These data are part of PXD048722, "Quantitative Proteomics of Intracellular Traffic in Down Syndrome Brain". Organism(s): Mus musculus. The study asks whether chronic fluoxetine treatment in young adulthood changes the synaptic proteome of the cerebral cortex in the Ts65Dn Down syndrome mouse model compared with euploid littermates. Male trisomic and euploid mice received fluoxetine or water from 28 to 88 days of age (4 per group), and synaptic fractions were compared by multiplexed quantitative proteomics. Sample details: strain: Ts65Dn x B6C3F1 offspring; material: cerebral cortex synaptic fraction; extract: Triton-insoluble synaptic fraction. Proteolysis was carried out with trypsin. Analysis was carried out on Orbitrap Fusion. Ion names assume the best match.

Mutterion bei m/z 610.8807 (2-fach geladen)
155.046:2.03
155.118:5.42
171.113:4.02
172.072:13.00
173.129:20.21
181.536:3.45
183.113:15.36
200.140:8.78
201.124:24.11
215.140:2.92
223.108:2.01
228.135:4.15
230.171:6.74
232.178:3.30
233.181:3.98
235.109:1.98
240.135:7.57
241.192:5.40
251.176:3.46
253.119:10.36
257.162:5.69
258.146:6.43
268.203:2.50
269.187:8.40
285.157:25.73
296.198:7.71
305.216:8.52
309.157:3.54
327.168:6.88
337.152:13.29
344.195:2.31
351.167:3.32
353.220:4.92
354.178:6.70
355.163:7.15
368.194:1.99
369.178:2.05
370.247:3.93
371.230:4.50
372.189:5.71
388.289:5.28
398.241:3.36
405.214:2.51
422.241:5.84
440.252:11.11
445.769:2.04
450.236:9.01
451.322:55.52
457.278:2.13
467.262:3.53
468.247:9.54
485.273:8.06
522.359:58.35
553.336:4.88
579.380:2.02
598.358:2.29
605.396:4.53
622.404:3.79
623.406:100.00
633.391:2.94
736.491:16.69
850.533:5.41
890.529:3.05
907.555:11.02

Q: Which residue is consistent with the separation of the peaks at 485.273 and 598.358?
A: The spacing comes out at 113.085. That corresponds to leucine or isoleucine (L/I), residue mass 113.084.

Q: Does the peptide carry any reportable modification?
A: Yes: a TMTpro tag on K9.

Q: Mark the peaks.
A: {"y3": 623.406, "y2": 522.359, "y1": 451.322, "internal IGN": 285.157, "b2": 201.124, "a2": 173.129, "y4": 736.491, "b2-H2O": 183.113, "internal GN": 172.072, "y6": 907.555, "b5-NH3": 468.247, "internal NI-CO": 200.140, "whole tag": 305.216, "b5": 485.273, "b3-H2O": 296.198, "internal SIG-H2O": 240.135, "internal SIG": 258.146, "internal SIGN": 372.189, "y5": 850.533, "b4-H2O": 353.220, "y3-H2O": 605.396, "b4": 371.230, "internal NI": 228.135, "internal IG": 171.113, "b5-H2O": 467.262, "internal IGNI": 398.241, "y6-NH3": 890.529, "internal IT": 215.140, "b6": 598.358, "a5": 457.278, "y6-NH3^2": 445.769}

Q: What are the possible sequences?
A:
1) LSIGNITAK(tmtpro), probability 99%

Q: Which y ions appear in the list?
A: y1, y2, y3, y4, y5 and y6.